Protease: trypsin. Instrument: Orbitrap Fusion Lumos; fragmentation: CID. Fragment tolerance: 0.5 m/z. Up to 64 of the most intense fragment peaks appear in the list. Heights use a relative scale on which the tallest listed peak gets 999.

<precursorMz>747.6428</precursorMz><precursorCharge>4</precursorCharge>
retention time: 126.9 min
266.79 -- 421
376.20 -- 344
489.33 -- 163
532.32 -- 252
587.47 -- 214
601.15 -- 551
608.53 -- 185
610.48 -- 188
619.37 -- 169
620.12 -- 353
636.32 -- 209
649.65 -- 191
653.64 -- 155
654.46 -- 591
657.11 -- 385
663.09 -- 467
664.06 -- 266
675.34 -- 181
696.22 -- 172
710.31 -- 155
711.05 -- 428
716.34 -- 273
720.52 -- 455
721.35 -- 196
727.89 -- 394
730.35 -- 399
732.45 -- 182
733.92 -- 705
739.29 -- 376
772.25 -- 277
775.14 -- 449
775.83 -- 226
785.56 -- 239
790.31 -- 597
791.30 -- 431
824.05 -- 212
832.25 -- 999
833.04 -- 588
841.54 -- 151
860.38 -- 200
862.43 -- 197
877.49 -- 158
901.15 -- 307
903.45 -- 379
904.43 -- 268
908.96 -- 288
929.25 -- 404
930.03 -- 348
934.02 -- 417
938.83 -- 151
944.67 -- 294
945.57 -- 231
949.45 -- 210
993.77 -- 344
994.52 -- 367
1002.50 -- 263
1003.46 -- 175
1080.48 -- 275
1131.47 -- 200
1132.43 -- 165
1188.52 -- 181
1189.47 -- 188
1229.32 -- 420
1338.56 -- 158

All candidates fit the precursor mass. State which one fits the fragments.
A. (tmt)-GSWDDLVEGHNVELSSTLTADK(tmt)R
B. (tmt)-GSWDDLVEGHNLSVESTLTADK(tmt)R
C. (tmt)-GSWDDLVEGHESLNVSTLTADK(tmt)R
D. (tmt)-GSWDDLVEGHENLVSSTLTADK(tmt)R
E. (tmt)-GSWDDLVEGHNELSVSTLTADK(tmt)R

E - (tmt)-GSWDDLVEGHNELSVSTLTADK(tmt)R.

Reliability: 0.99
Labelled peaks:
ion	m/z
y2^2	266.79
y9^2	610.48
y11^2	710.31
y12^2	775.14
y13^2	832.25
y15^2	929.25
y15^3	620.12
y16^2	993.77
b4	675.34
b5	790.31
b6	903.45
b7	1002.50
b8	1131.47
b9	1188.52
b11^2	720.52
b13^2	841.54
b22^3	938.83
b12-H2O^2	775.83
y2 or a3	532.32
y16^3 or b10^2	663.09
b6+i	904.43
b7+i	1003.46
b8+i	1132.43